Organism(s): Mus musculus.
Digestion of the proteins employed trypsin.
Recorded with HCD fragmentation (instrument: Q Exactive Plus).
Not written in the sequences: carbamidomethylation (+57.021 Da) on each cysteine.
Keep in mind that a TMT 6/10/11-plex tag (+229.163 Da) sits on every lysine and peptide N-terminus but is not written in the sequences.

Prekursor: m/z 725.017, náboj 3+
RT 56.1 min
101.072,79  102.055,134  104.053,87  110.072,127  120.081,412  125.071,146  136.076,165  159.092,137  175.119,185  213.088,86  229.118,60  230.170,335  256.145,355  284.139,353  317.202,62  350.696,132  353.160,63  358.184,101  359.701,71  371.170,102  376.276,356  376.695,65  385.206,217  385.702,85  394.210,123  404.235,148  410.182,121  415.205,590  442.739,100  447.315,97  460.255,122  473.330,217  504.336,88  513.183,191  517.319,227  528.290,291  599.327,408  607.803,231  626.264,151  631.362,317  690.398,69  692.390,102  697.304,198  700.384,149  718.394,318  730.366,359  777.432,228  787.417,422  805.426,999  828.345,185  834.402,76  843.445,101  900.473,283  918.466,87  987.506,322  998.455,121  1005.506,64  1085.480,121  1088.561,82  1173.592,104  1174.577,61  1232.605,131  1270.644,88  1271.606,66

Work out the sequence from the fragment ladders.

The precursor at m/z 725.017 with charge 3+ has a neutral mass of 2172.029 Da.

y ions, from the C-terminus, starting at water plus a proton (19.018):
y1 175.119: +156.101 = R
y 513.183: +338.064 = an open gap
y 626.264: +113.081 = L/I
y 697.304: +71.040 = A
y 828.345: +131.041 = M
y 998.455: +170.110 = a gap consistent with A + V, or G + L/I
y 1085.480: +87.025 = S
The whole peptide (MH+) lies 1087.56 above the last y ion, matching an open gap

b ions read from the N-terminal end; the starting point is a proton (1.007):
b1 317.202: +316.195 = S with the terminal +229.16
b2 404.235: +87.033 = S
b3 517.319: +113.084 = L/I
b4 631.362: +114.043 = N
b5 718.394: +87.032 = S
b6 805.426: +87.032 = S
b8 1088.561: +283.135 = a gap consistent with P + W
b10 1232.605: +144.044 = a gap consistent with G + S

Given the precursor mass, the b ion at 1232.605 and the y ion at 998.455 break bonds that are 57.02 apart: G
Given the precursor mass, the b ion at 1232.605 and the y ion at 828.345 break bonds that are 113.09 apart: L/I

Combined: SSLNSS[283.135 Da]SGLMAL[338.064 Da]R. These steps give only the mass of each gap. L = Leu or Ile.

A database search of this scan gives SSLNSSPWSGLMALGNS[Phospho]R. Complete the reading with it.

283.135: PW, 283.132 by calculation
338.064: GNS[Phospho], 338.063 by calculation
Total: 2172.024 Da calculated, 2172.029 Da from the precursor.

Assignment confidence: 99%
Interpreted peaks:
805.426  b6
415.205  y4-H3PO4
787.417  b6-H2O
599.327  y6-H3PO4
730.366  y7-H3PO4
256.145  int. PW-CO
284.139  int. PW
230.170  whole tag
987.506  y10-H3PO4
718.394  b5
631.362  b4
528.290  y5-H3PO4
900.473  y9-H3PO4
777.432  a6
517.319  b3
697.304  y6
513.183  y4
828.345  y7
175.119  y1
626.264  y5
700.384  b5-H2O
404.235  b2
159.092  Imm-W
1232.605  b10
998.455  y9
1085.480  y10
1173.592  y11-H3PO4
371.170  int. SPW
843.445  y8-H3PO4
358.184  y3-H3PO4
1270.644  y12-H3PO4
104.053  Imm-M
1088.561  b8
690.398  a5
353.160  int. SPW-H2O
317.202  b1